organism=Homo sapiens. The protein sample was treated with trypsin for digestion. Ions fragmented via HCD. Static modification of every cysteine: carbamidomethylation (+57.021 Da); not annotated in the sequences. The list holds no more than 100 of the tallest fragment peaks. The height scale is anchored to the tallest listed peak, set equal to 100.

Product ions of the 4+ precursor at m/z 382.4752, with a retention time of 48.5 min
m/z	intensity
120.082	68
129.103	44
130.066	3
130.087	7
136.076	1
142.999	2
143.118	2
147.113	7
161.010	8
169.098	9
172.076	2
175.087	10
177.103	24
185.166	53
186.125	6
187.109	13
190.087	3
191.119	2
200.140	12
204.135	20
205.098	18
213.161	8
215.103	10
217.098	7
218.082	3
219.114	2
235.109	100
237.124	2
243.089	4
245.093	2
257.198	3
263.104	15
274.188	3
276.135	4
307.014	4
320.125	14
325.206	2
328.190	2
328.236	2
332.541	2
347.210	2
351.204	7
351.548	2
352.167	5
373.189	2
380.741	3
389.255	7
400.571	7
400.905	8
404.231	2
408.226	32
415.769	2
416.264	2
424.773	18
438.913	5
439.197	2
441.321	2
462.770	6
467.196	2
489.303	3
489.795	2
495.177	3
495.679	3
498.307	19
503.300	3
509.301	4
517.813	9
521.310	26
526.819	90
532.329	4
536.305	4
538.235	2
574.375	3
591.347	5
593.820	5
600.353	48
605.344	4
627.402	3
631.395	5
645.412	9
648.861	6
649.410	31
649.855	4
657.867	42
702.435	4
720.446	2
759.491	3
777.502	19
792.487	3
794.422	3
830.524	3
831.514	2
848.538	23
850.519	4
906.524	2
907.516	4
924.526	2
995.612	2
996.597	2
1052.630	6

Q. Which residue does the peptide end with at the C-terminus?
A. K, that is, lysine.

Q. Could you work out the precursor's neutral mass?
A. Taking the proton mass 1.00728 off the m/z and then multiplying by 4 gives 1525.872 Da.

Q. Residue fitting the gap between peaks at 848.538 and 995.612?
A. With a residue mass of 147.068, phenylalanine (F) matches the gap of 147.074.

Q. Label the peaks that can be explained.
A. 120.082 is Imm-F, 129.103 is y(1)-H2O, 130.087 is y(1)-NH3, 147.113 is y(1), 177.103 is int FG-CO, 185.166 is a(2), 186.125 is y(2)-H2O, 187.109 is y(2)-NH3, 191.119 is int FA-CO, 200.140 is int AK, 204.135 is y(2), 205.098 is int FG, 213.161 is b(2), 215.103 is int VD, 219.114 is int FA, 235.109 is int DF-CO, 257.198 is int KK, 263.104 is int DF, 276.135 is int GFA, 320.125 is int DFG, 325.206 is y(6)^2, 328.190 is b(3), 328.236 is int AKK, 332.541 is y(9)^3, 347.210 is int FAK, 351.204 is y(3), 351.548 is y(10)^3, 352.167 is int FGF, 380.741 is y(7)-NH3^2, 389.255 is y(7)^2, 400.571 is y(11)^3, 400.905 is y(11)^3+i, 404.231 is int GFAK, 408.226 is y(4), 416.264 is y(8)-NH3^2, 424.773 is y(8)^2, 438.913 is y(12)^3, 441.321 is int AKKI, 467.196 is int DFGF, 489.795 is y(9)-NH3^2, 498.307 is y(9)^2, 521.310 is y(5), 526.819 is y(10)^2, 600.353 is y(11)^2, 648.861 is y(12)-H2O^2, 649.410 is y(6), 657.867 is y(12)^2, 777.502 is y(7), 831.514 is y(8)-NH3, 848.538 is y(8), 995.612 is y(9), 1052.630 is y(10)

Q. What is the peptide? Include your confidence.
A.
1) LVDFGFAKKIGFGK, 0.99